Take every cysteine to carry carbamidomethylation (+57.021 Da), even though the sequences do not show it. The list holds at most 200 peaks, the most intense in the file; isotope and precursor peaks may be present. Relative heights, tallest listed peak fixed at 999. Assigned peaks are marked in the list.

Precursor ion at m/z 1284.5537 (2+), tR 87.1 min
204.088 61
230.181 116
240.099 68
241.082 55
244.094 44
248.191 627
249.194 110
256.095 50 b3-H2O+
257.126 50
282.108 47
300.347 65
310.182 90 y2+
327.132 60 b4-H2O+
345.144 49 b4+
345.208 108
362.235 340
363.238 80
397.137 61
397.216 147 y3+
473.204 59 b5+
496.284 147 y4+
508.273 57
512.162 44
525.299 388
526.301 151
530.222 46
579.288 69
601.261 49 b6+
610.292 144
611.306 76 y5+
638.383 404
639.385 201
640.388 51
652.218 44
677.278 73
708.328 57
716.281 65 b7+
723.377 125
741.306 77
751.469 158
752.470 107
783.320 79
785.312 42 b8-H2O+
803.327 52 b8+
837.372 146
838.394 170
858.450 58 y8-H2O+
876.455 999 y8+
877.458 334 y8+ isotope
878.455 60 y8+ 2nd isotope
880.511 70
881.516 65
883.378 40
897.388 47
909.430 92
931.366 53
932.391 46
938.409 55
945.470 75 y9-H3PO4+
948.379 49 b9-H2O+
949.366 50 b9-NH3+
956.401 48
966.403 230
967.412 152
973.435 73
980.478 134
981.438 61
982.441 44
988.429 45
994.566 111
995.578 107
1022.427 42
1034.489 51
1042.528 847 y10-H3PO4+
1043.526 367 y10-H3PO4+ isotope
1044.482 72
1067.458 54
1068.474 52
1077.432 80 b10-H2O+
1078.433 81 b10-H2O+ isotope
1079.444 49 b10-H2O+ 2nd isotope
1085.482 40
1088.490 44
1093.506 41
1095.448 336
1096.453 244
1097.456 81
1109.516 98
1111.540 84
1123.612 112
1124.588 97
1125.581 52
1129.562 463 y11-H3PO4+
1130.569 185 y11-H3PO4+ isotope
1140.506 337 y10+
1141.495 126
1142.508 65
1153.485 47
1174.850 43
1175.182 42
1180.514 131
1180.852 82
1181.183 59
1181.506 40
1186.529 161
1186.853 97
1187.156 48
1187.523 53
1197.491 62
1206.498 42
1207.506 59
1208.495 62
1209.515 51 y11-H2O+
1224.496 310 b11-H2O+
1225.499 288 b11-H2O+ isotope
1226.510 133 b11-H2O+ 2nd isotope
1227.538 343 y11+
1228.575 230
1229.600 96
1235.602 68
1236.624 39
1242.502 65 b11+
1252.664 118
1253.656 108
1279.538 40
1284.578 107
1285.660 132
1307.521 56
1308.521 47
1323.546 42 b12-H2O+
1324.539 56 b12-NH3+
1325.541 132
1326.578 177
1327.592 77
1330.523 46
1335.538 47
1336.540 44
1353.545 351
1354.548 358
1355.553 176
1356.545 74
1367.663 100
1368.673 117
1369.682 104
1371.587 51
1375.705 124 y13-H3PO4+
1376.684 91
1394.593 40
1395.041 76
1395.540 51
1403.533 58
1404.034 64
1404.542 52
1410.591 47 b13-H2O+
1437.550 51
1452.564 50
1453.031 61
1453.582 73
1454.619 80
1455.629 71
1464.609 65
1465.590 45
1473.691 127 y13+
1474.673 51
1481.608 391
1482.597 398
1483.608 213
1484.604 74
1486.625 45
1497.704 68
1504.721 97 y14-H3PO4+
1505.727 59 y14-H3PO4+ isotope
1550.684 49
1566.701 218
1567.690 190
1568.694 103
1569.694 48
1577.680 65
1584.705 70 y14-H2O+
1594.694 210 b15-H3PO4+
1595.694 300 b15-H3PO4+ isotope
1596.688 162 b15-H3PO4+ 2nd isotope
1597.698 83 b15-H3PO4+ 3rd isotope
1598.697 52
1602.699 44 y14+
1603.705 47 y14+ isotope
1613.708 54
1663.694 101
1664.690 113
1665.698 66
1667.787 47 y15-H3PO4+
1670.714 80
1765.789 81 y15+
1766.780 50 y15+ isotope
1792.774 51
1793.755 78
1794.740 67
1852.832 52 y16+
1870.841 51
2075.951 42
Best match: DASAQQDSYEFVSPS[Phospho]PPADVSER[Label:13C(6)] (99%)
Error: +5.1 ppm
Cleavages seen: 15 of 22
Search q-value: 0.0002
Order taken from the database: D1-A4, P14-S15, P16-A18, E22-R23

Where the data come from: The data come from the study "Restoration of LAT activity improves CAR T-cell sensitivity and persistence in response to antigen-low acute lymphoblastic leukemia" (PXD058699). This one is from Homo sapiens. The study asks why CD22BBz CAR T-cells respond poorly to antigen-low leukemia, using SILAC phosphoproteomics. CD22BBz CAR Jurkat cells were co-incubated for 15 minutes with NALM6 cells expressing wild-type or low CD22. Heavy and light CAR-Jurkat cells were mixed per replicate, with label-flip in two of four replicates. Sample details: strain: Jurkat (CD22BBz CAR clone) co-incubated with NALM6; material: cells; time: 15 min co-incubation; extract: phosphopeptides (TiO2 and Fe-NTA enrichment); fraction: high pH fraction 11. Enzyme used for proteolysis: trypsin. The instrument in this experiment was Q Exactive HF-X; ions were fragmented by HCD.